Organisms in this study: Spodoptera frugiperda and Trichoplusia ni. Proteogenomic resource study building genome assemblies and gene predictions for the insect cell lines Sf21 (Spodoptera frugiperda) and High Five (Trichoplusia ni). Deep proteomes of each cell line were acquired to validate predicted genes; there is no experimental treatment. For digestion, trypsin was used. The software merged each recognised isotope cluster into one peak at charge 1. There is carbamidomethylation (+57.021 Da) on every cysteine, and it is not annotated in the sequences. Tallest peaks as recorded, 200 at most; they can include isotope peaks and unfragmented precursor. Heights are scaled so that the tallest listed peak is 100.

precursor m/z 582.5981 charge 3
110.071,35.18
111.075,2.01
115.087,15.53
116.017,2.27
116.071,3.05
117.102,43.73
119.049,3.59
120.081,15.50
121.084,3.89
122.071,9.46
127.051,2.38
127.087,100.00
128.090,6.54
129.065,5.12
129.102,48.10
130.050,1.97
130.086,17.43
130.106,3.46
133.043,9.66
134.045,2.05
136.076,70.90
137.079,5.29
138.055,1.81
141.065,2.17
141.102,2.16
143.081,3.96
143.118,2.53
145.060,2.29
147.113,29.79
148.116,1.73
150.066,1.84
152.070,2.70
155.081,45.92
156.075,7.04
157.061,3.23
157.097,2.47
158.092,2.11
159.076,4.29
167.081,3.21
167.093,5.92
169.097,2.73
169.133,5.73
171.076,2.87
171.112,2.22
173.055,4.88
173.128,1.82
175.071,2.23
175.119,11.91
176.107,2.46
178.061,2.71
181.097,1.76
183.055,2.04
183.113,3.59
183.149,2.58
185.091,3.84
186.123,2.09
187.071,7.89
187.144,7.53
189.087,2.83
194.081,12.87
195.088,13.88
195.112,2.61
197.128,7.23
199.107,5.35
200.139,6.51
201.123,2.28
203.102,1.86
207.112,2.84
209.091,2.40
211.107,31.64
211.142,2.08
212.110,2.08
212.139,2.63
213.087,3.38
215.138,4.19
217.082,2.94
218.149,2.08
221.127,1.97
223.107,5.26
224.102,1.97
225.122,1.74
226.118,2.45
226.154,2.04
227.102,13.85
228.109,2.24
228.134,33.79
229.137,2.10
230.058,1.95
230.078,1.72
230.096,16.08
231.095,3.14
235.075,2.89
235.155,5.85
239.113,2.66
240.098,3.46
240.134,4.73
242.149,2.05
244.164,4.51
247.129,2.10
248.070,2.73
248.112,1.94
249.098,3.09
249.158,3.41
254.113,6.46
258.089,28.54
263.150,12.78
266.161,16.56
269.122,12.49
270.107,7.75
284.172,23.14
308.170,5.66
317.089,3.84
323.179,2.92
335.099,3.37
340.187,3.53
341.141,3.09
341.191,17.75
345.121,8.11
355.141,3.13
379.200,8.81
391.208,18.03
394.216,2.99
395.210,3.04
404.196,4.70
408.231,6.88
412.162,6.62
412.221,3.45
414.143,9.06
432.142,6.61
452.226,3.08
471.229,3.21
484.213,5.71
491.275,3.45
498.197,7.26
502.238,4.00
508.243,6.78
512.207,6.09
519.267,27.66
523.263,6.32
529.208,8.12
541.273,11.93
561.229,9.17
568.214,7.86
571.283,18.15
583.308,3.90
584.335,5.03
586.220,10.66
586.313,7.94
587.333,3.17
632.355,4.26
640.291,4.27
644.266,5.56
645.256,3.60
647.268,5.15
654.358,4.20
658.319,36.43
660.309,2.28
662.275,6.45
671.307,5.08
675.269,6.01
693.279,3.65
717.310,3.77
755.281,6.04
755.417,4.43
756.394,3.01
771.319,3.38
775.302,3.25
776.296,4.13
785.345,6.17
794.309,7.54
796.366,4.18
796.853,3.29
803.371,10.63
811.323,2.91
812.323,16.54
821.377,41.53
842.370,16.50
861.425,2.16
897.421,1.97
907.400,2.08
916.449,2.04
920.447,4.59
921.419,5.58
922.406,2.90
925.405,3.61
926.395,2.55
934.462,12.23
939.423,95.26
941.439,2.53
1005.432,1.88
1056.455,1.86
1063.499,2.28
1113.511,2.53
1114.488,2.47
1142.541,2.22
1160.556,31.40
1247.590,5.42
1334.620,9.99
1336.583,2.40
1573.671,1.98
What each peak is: 147.11 -> y(1), 284.17 -> y(2), 341.19 -> y(3), 571.28 -> y(5), 658.32 -> y(6), 821.38 -> y(7), 934.46 -> y(8), 1063.50 -> y(9), 1160.56 -> y(10), 1247.59 -> y(11), 1334.62 -> y(12), 155.08 -> b(2), 412.16 -> b(4), 812.32 -> b(8), 925.41 -> b(9), 129.10 -> y(1)-18, 130.09 -> y(1)-17, 266.16 -> y(2)-18, 452.23 -> y(4)-18, 803.37 -> y(7)-18, 916.45 -> y(8)-18, 1142.54 -> y(10)-18, 568.21 -> b(6)-18, 794.31 -> b(8)-18, 907.40 -> b(9)-18, 127.09 -> a(2), 157.06 -> internal SS-18, 157.10 -> internal SP-28, 159.08 -> internal EG-28, 167.08 -> internal SP-18, 167.09 -> internal GH-28, 171.08 -> internal ST-18, 175.07 -> internal SS, 185.09 -> internal SP, 187.07 -> internal EG, 189.09 -> internal ST, 195.09 -> internal GH, 195.11 -> internal PP, 199.11 -> internal PE-28, 203.10 -> internal TE-28, 209.09 -> internal PE-18, 213.09 -> internal TE-18, 227.10 -> internal PE, 230.06 -> internal CS-18, 230.10 -> internal PC-28, 231.10 -> internal TE, 248.07 -> internal CS, 258.09 -> internal PC, 317.09 -> internal CSS-18, 335.10 -> internal CSS, 340.19 -> internal PEI, 345.12 -> internal PCS, 355.14 -> internal PPC, 529.21 -> internal PPCSS, 110.07 -> imm. H, 133.04 -> imm. C(cam), 136.08 -> imm. Y, 111.08 -> imm. H 13C, 128.09 -> a(2) 13C, 130.11 -> y(1)-18 13C, 134.05 -> imm. C(cam) 13C, 137.08 -> imm. Y 13C, 148.12 -> y(1) 13C
Match: GPPCSSPEIYSTEGHK [confident]
Modifications: only the fixed ones
Monoisotopic mass: 1744.7726 Da
Matched intensity: 49%
Measured neutral mass: 1744.772 Da